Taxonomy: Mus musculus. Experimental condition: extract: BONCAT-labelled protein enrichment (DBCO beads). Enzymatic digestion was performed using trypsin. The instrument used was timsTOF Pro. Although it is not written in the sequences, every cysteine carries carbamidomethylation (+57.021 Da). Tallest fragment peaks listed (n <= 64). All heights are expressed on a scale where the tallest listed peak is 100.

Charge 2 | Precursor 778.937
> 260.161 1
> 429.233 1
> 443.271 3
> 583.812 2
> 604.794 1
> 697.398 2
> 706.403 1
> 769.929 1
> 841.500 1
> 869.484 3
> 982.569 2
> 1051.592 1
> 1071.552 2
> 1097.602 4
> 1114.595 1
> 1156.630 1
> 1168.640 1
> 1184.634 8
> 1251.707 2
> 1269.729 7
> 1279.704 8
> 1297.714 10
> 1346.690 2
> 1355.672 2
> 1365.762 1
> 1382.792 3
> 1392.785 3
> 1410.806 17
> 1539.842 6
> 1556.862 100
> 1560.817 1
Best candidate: RSAKPETVIDSLLQ
Posterior probability: 99%
Elemental formula: C67H117N19O23
Monoisotopic mass: 1555.8570 Da
Share of listed intensity explained: 84%
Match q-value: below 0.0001
Neutral mass: 1555.859 Da
Order not shown by the fragments: R1-K4, P5-V8
Annotation: 260.161 -> y2, 1114.595 -> y10, 443.271 -> b4, 869.484 -> b8, 982.569 -> b9, 1097.602 -> b10, 1184.634 -> b11, 1297.714 -> b12, 1410.806 -> b13, 583.812 -> b11-H2O(2+), 1279.704 -> b12-H2O, 1392.785 -> b13-H2O, 697.398 -> b13-NH3(2+), 1156.630 -> a11, 769.929 -> parent-H2O(2+), 1556.862 -> parent, 429.233 -> internal TVID